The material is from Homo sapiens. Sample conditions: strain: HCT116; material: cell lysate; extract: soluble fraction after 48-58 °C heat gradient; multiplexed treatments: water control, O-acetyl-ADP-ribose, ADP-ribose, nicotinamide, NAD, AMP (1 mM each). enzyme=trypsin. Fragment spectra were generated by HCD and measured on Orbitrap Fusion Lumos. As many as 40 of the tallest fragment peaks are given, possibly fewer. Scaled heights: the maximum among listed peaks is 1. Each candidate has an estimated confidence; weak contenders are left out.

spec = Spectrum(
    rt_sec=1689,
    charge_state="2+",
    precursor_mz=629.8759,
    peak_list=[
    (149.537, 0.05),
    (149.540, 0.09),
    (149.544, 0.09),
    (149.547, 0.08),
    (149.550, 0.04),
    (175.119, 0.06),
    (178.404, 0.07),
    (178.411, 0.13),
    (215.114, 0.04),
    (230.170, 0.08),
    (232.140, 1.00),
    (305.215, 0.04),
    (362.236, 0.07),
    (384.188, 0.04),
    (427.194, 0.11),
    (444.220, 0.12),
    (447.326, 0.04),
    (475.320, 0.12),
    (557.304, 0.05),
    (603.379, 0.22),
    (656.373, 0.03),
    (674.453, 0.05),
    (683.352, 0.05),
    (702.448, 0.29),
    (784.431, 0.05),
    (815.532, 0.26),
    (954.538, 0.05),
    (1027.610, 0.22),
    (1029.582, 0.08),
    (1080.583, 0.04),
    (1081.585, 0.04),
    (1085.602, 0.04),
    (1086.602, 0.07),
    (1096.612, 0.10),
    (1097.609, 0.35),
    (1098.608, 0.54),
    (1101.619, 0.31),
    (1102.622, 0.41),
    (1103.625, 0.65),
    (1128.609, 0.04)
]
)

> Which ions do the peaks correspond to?
175.12 (y1); 232.14 (y2); 444.22 (y4); 557.30 (y5); 656.37 (y6); 784.43 (y7); 362.24 (b1); 475.32 (b2); 603.38 (b3); 702.45 (b4); 815.53 (b5); 1027.61 (b7); 215.11 (y2-NH3); 427.19 (y4-NH3); 447.33 (a2); 674.45 (a4); 305.22 (tag ion)

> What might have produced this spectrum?
[TMTpro]-GIQVLPDGR
Match probability: 99%

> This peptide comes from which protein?
CCR4-NOT transcription complex subunit 2 (CNOT2, Q9NZN8), residues 334 to 342.

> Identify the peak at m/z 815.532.
m/z 815.532 is due to b5, that is, the first 5 residues (GIQVL), charge 1+.